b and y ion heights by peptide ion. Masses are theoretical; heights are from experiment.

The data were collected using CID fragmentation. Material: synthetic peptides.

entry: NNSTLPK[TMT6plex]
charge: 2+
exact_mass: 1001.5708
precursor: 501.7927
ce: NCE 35
mz: [229.093,316.125,376.276,387.750,417.173,444.771,473.328,530.257,586.413,627.310,687.460,774.492]
I: [0.060,0.030,0.040,0.010,0.050,0.030,1.000,0.210,0.120,0.010,0.080,0.050]
annotation: ["b2","b3","y1","y5^2","b4","y6^2","y2","b5","y3","b6","y4","y5"]

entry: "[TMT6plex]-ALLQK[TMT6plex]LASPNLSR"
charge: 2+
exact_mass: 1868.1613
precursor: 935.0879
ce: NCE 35
mz: [301.207,375.235,414.291,429.246,489.278,527.375,563.392,586.331,598.910,607.875,642.426,655.434,671.904,673.363,690.953,728.446,744.400,747.974,784.988,804.516,848.032,857.484,1012.692,1125.776,1196.813,1214.742,1283.845,1342.800,1380.898,1455.885,1494.941,1568.969,1608.025,1695.057]
I: [0.200,0.040,0.330,0.020,0.050,0.240,0.110,0.630,0.240,0.070,0.270,0.270,0.160,0.590,0.060,0.190,0.490,0.210,0.390,0.320,0.290,1.000,0.440,0.540,0.730,0.410,0.560,0.360,0.040,0.310,0.090,0.170,0.060,0.230]
annotation: ["b1","y3","b2","y8^2","y4","b3","b6^2","y5","b7^2","y9^2","b8^2","b4","y10^2","y6","b9^2","y11^2","y7","b10^2","y12^2","b11^2","b12^2","y8","b5","b6","b7","y9","b8","y10","b9","y11","b10","y12","b11","b12"]

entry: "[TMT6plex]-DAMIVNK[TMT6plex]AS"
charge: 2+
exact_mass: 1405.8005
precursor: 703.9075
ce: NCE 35
mz: [345.197,416.234,430.774,496.294,531.813,534.345,547.275,615.868,648.388,651.386,660.359,747.456,759.427,860.540,873.470,991.581,1062.618]
I: [0.260,0.180,0.040,0.020,0.030,0.290,0.360,0.890,0.330,1.000,0.560,0.380,0.190,0.210,0.090,0.140,0.210]
annotation: ["b1","b2","y6^2","y7^2","y8^2","y3","b3","b7^2","y4","b8^2","b4","y5","b5","y6","b6","y7","y8"]

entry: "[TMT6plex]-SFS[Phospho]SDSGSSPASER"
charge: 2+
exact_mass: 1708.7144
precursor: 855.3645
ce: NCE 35
mz: [304.162,317.202,391.194,462.231,464.271,559.283,631.269,646.315,697.267,718.301,733.348,790.369,833.328,877.401,920.360,977.381,992.428,1064.413,1079.460,1151.446,1246.458,1319.535,1393.527,1535.610]
I: [0.020,0.050,0.040,0.030,0.110,0.250,0.020,0.140,0.010,0.030,0.050,0.140,0.480,1.000,0.040,0.020,0.080,0.020,0.430,0.020,0.040,0.030,0.020,0.020]
annotation: ["y2","b1","y3","y4","b2","y5","b3","y6","y13^2","b4","y7","y8","b5","y9","b6","b7","y10","b8","y11","b9","y12","b11","y13","b13"]

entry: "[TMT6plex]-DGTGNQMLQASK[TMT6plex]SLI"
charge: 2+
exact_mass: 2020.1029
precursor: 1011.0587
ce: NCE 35
mz: [345.197,402.219,488.305,503.266,560.288,610.368,674.331,689.476,731.418,776.508,802.389,810.453,838.964,845.453,847.545,888.969,933.430,945.511,975.604,1046.514,1088.688,1174.572,1219.728,1245.609,1332.641,1347.787,1461.830,1518.851,1619.899,1676.920]
I: [0.690,0.010,0.020,0.020,0.030,0.020,0.070,0.080,0.010,0.210,0.120,0.040,0.460,0.390,0.270,0.320,0.170,0.750,0.270,0.090,0.140,0.130,0.070,0.090,0.060,0.050,0.050,0.080,0.010,1.000]
annotation: ["b1","b2","y7^2","b3","b4","y9^2","b5","y4","y11^2","y5","b6","y13^2","y14^2","b12^2","y6","b13^2","b7","b14^2","y7","b8","y8","b9","y9","b10","b11","y10","y11","y12","y13","y14"]

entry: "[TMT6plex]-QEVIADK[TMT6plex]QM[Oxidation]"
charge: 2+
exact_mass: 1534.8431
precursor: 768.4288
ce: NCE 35
mz: [358.229,487.271,586.340,621.877,651.370,685.906,699.424,770.461,837.434,885.488,950.518,1049.586,1178.629,1242.746]
I: [0.100,0.310,0.340,0.220,0.490,0.970,0.340,0.010,0.150,1.000,0.160,0.150,0.100,0.060]
annotation: ["b1","b2","b3","b7^2","y3","b8^2","b4","b5","y5","b6","y6","y7","y8","b7"]

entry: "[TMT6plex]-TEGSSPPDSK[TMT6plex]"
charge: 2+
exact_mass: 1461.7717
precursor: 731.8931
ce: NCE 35
mz: [331.218,376.276,386.724,430.240,460.260,463.308,473.756,502.267,517.282,566.788,578.335,604.314,675.387,691.346,772.440,788.399,859.472,946.504,1000.478,1003.526,1087.510,1132.568]
I: [0.080,0.170,0.070,0.010,0.200,1.000,0.120,0.020,0.060,0.050,0.040,0.220,0.100,0.390,0.590,0.020,0.120,0.030,0.940,0.210,0.050,0.060]
annotation: ["b1","y1","y5^2","y6^2","b2","y2","y7^2","y8^2","b3","y9^2","y3","b4","y4","b5","y5","b6","y6","y7","b8","y8","b9","y9"]

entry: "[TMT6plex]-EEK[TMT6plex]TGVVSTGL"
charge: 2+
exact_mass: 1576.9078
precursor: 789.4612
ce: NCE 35
mz: [290.171,359.213,488.255,502.295,551.829,575.340,601.363,610.358,632.361,644.879,695.403,723.914,733.409,845.513,946.561,1003.582,1090.667,1102.651,1201.719,1219.710,1288.751]
I: [0.010,0.060,0.070,0.180,0.470,0.010,1.000,0.020,0.030,0.760,0.310,0.620,0.280,0.050,0.030,0.030,0.070,0.100,0.080,0.040,0.030]
annotation: ["y3","b1","b2","b5^2","b6^2","y6","b7^2","y10^2","y7","b8^2","b9^2","b10^2","y8","b3","b4","b5","y9","b6","b7","y10","b8"]

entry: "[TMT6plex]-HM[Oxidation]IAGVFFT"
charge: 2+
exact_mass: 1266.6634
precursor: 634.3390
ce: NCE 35
mz: [267.134,349.696,367.229,378.207,414.202,427.741,501.276,513.271,514.265,570.292,574.810,627.349,698.386,754.413,755.407,854.476,901.449,1001.544]
I: [0.213,0.066,0.033,0.312,0.672,0.656,0.590,0.033,0.049,0.164,0.033,0.115,0.197,0.033,0.148,1.000,0.033,0.344]
annotation: ["y2","b4^2","b1","b5^2","y3","b6^2","b7^2","y4","b2","y5","b8^2","b3","b4","y7","b5","b6","y8","b7"]

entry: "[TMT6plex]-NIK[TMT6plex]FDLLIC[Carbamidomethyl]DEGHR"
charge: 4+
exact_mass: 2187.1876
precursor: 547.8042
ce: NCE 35
mz: [175.119,307.138,312.178,369.199,387.153,407.781,443.695,481.315,498.242,500.237,538.829,595.371,613.269,614.293,615.668,651.913,672.033,708.455,773.299,788.470,845.984,886.384]
I: [0.010,0.010,0.010,0.060,0.090,0.080,0.110,0.020,0.070,0.020,0.170,0.620,0.160,0.060,0.020,1.000,0.050,0.370,0.290,0.030,0.060,0.080]
annotation: ["y1","y5^2","y2","y3","y6^2","b3^2","y7^2","b4^2","y4","y8^2","b5^2","b6^2","y5","y10^2","y13^3","b7^2","b13^3","b8^2","y6","b9^2","b10^2","y7"]

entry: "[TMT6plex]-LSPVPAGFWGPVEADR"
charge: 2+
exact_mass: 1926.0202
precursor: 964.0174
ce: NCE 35
mz: [343.254,361.183,430.286,465.227,490.226,527.339,626.407,651.317,686.347,723.460,743.368,792.894,794.497,851.519,929.448,998.587,1076.516,1133.537,1184.667,1204.575,1241.688,1301.627,1400.696,1437.809,1497.749,1566.852,1584.781,1637.889,1752.916]
I: [0.190,0.050,0.320,0.060,0.020,0.040,0.470,0.060,0.080,0.010,0.170,0.010,0.100,0.070,0.130,0.140,0.060,0.170,0.140,0.060,0.110,1.000,0.040,0.030,0.570,0.090,0.390,0.010,0.190]
annotation: ["b1","y3","b2","y8^2","y4","b3","b4","y12^2","y6","b5","y7","y15^2","b6","b7","y8","b8","y9","y10","b9","y11","b10","y12","y13","b12","y14","b13","y15","b14","b15"]

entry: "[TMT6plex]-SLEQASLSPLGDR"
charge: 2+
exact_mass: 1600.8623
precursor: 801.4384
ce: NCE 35
mz: [290.146,317.202,347.167,430.286,460.251,522.278,557.304,559.329,644.336,687.387,757.420,758.425,844.452,845.457,915.489,958.541,1043.548,1045.573,1142.625,1172.591,1255.710,1285.675,1312.731,1427.758]
I: [0.010,0.270,0.050,0.280,0.030,0.030,0.460,0.830,0.470,0.590,0.220,0.650,0.480,0.580,0.420,0.420,0.590,1.000,0.020,0.360,0.120,0.280,0.030,0.670]
annotation: ["y2","b1","y3","b2","y4","y10^2","y5","b3","y6","b4","y7","b5","y8","b6","y9","b7","y10","b8","b9","y11","b10","y12","b11","b12"]

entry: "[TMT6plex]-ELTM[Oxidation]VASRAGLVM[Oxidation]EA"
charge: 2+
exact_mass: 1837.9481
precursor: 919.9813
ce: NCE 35
mz: [737.418,819.448,875.457,890.485]
I: [0.667,0.333,1.000,0.667]
annotation: ["b12^2","b5","b14^2","b6"]